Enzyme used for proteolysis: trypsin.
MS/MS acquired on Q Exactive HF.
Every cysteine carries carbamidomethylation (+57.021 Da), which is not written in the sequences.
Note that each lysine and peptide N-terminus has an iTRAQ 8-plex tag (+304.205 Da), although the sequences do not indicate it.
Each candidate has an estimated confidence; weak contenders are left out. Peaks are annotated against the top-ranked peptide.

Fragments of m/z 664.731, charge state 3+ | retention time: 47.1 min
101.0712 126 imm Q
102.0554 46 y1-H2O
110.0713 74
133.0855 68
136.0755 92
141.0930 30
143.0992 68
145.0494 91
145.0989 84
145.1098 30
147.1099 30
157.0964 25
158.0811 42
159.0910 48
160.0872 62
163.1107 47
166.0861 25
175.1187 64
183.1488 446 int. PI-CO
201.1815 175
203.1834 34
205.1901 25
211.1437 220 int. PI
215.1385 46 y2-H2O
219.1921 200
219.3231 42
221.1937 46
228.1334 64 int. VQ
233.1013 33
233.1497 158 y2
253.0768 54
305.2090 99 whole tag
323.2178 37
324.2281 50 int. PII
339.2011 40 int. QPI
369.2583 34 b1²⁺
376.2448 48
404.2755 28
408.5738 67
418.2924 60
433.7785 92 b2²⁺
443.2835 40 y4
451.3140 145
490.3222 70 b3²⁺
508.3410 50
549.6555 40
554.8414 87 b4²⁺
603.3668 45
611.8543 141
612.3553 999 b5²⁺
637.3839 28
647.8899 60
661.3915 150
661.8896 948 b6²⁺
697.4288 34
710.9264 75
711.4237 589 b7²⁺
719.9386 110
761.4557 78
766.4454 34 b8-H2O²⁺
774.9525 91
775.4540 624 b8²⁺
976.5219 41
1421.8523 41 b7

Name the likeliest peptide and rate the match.
KELEDVVQPIIT
Est. probability: 0.99

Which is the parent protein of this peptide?
Bip (C7M84_015661, A0A423SQ51), residues 621 to 632 (not unique: other genes encoding it, 2).

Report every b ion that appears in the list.
b1, b2, b3, b4, b5, b6, b7 and b8.

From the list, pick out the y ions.
y2 and y4.